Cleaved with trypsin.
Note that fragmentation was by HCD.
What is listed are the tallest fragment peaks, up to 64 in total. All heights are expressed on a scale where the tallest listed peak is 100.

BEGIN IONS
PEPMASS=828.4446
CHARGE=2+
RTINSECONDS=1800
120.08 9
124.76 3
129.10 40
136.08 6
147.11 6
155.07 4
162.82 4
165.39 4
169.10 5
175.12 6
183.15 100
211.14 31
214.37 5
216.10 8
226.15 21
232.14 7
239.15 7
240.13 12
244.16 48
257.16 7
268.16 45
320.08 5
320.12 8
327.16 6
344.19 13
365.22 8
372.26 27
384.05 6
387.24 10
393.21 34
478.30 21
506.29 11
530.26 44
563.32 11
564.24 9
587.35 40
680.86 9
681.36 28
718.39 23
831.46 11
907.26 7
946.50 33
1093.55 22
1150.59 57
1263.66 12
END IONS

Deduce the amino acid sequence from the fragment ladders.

Charge 2+ and m/z 828.4446 put the neutral mass of the precursor at 1654.875 Da.

y series | from C-terminus | start H2O + H+ (19.018):
y1 147.11: +128.09 = K
y2 244.16: +97.05 = P
y3 372.26: +128.10 = K
y5 587.35: +215.09 = a mass that would fit N + T, or Q + S
y6 718.39: +131.04 = M
y7 831.46: +113.07 = L/I
y8 946.50: +115.04 = D
y9 1093.55: +147.05 = F
y10 1150.59: +57.04 = G
y11 1263.66: +113.07 = L/I
From the final y ion to the whole peptide (MH+): 392.22 = a stretch that the mass alone does not identify

b series, reading in from the N-terminus, initial value a proton (1.007):
b(n) 393.21: +392.20 = a stretch that the mass alone does not identify
b(n) 506.29: +113.08 = L/I
b(n) 563.32: +57.03 = G

That gives (392.20 Da)LGFDLM(215.09 Da)KPK; these steps do not settle the rest. L stands for leucine or isoleucine, which have the same mass.

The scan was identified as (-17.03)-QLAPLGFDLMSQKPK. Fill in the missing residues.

(-17.03)-QLAP accounts for the 392.20 gap (calc. 392.206).
SQ accounts for the 215.09 gap (calc. 215.091).
Its calculated mass is 1654.875 Da, and the precursor gives 1654.875.

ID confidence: almost certain
Assigned peaks:
183.15 → PL-CO internal
1150.59 → y10
244.16 → y2
268.16 → a3
530.26 → PLGFD internal
587.35 → y5
129.10 → y1-H2O
393.21 → b4
946.50 → y8
211.14 → PL internal
372.26 → y3
718.39 → y6
1093.55 → y9
226.15 → y2-H2O
478.30 → a5
344.19 → SQK internal
1263.66 → y11
831.46 → y7
506.29 → b5
563.32 → b6
680.86 → y12 2+
120.08 → Imm-F
216.10 → SQ internal
320.12 → GFD internal
365.22 → a4
257.16 → QK internal
147.11 → y1
169.10 → AP internal